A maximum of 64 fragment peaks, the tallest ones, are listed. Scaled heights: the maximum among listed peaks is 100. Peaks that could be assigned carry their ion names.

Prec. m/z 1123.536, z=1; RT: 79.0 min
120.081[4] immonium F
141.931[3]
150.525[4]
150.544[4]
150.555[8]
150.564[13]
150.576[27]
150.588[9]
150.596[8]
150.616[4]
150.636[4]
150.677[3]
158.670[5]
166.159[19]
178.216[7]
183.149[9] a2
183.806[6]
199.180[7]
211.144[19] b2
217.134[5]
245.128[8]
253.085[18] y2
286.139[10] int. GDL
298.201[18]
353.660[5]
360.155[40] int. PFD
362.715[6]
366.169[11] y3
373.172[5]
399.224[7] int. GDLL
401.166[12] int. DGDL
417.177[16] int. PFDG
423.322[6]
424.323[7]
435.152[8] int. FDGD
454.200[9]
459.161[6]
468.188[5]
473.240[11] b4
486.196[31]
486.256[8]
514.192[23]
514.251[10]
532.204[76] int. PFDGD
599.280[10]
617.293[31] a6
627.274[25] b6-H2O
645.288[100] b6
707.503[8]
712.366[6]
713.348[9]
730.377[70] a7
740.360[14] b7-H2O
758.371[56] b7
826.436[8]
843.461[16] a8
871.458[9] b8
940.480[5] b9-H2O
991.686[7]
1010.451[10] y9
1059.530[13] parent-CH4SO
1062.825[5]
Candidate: IPFDGDLLSM[+15.9949]
Probability: 99%
PTMs: oxidation on M10
Elemental formula: C50H78N10O17S
Protein match: Vacuolar protein sorting-associated protein 33A (VPS33A, Q96AX1)
Protein positions: 145-154
Observed mass: 1122.529 Da
Order taken from the database: F3-D4, G5-D6, S9-M10

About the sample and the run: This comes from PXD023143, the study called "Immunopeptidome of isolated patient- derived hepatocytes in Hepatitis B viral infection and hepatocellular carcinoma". In terms of species, the sample is from Homo sapiens. Data were acquired on peptides that had not been treated with a protease. Acquisition: HCD on Orbitrap Fusion Lumos.